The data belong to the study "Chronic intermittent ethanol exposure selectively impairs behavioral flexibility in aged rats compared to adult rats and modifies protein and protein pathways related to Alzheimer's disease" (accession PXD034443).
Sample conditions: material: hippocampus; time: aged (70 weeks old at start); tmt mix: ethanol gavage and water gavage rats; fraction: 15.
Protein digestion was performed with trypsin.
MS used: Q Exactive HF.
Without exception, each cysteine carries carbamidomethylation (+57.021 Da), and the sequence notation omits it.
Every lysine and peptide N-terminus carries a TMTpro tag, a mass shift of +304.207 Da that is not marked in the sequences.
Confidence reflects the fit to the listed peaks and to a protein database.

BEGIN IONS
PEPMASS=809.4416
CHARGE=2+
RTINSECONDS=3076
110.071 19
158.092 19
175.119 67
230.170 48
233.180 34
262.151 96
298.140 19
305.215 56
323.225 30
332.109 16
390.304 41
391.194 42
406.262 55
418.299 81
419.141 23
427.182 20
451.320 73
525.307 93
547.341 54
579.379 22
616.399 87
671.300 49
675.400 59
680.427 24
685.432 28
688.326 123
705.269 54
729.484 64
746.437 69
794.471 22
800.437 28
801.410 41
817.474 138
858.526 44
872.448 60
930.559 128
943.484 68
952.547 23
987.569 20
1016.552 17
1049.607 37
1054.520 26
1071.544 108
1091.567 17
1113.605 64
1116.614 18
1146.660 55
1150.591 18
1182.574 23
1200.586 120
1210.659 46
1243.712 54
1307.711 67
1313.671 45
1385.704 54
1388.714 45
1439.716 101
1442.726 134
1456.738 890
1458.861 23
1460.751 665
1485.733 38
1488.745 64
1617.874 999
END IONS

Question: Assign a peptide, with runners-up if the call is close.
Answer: {"LEQAALPAEESR": "secure"}

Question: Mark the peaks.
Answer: y1-17 at 158.092 | y1 at 175.119 | y2 at 262.151 | internal-PAE at 298.140 | tag ion at 305.215 | a1 at 390.304 | y3 at 391.194 | b1 at 418.299 | internal-PAEE at 427.182 | b2 at 547.341 | y6-17 at 671.300 | b3 at 675.400 | y6 at 688.326 | b4 at 746.437 | precursor-18^2 at 800.437 | y7 at 801.410 | b5 at 817.474 | y8 at 872.448 | b6 at 930.559 | y9 at 943.484 | y10-17 at 1054.520 | y10 at 1071.544 | y11-18 at 1182.574 | y11 at 1200.586 | b9-17 at 1210.659 | precursor at 1617.874

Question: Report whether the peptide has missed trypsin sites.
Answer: No missed cleavages.

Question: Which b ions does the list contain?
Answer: b1, b2, b3, b4, b5 and b6.